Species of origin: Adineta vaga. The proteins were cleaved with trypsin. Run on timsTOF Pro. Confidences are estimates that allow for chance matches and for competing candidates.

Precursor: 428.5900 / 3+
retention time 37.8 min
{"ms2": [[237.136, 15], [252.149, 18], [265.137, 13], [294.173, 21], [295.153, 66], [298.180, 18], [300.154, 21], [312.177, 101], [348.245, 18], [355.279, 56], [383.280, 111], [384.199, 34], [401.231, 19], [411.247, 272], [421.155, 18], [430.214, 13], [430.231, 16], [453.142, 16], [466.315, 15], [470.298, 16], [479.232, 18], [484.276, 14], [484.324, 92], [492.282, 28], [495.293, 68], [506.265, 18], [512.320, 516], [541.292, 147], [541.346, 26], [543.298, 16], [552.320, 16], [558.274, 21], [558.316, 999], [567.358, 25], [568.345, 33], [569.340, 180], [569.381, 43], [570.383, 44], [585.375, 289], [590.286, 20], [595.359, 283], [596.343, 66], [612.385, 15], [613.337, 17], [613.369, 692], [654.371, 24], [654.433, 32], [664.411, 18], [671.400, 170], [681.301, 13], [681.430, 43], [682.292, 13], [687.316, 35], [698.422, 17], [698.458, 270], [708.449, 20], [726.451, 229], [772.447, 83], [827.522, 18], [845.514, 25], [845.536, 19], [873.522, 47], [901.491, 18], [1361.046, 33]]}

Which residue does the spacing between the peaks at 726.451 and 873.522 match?
Difference 147.071, in line with phenylalanine (F) (residue mass 147.068).

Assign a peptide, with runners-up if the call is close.
RILETIFVHR
Match probability: 99%

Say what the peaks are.
y2 = 312.177 | y3 = 411.247 | y4 = 558.316 | y5 = 671.400 | y6 = 772.447 | y7 = 901.491 | b3 = 383.280 | b4 = 512.320 | b5 = 613.369 | b6 = 726.451 | b7 = 873.522 | y2-17 = 295.153 | y4-17 = 541.292 | y5-17 = 654.371 | b4-17 = 495.293 | b5-18 = 595.359 | b5-17 = 596.343 | b5-18^2 = 298.180 | a3 = 355.279 | a4 = 484.324 | a5 = 585.375 | a6 = 698.458 | int. VH = 237.136

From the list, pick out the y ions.
y2, y3, y4, y5, y6 and y7.